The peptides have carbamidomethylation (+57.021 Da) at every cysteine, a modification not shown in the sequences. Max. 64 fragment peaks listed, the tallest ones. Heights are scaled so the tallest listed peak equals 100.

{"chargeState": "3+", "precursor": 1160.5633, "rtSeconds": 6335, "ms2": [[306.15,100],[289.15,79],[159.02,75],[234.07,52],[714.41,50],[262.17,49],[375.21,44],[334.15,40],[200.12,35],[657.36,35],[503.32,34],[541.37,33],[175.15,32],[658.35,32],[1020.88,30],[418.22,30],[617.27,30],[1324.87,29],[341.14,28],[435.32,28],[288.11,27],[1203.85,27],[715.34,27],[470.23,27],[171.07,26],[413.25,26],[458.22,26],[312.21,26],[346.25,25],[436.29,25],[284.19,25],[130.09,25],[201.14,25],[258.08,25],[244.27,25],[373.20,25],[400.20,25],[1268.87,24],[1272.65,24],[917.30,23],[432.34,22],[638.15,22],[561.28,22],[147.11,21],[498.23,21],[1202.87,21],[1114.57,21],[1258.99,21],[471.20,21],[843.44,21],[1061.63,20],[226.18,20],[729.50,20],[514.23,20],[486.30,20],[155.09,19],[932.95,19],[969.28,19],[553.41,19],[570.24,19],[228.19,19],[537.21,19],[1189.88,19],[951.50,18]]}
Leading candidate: WFTAQEALEYGFVDHIITSASVNGEGPGAGLDK, probability 0.90
Modified residues: none
Chemical formula: C157H231N39O51
Calculated monoisotopic mass: 3478.6681 Da
Intensity explained: 36%
Backbone bonds with an ion: 12 of 32
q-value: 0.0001
Species: Mycolicibacterium smegmatis
Neutral mass: 3478.668 Da
Order taken from the database: W1-F2, A4-E9, Y10-T18, S19-G24, P27-G28
Explained peaks: a2 (306.15) | W immonium (159.02) | y8 (714.41) | y2 (262.17) | y3 (375.21) | b2 (334.15) | y7 (657.36) | y5 (503.32) | b5-NH3 (617.27) | b3 (435.32) | y8 M+1 (715.34) | y1-NH3 (130.09) | y4 (432.34) | y1 (147.11) | y24^2 (1202.87) | y9 (843.44) | b18^2 (1061.63) | y5-NH3 (486.30)

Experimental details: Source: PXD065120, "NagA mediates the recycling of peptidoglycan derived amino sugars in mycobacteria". The sample analysed here came from Mycolicibacterium smegmatis. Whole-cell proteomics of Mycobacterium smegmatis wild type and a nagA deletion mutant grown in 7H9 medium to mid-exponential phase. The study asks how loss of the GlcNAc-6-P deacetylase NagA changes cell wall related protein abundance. Enzyme: trypsin. Instrument | Orbitrap Fusion. Expect fragment mass errors of up to 0.5 m/z.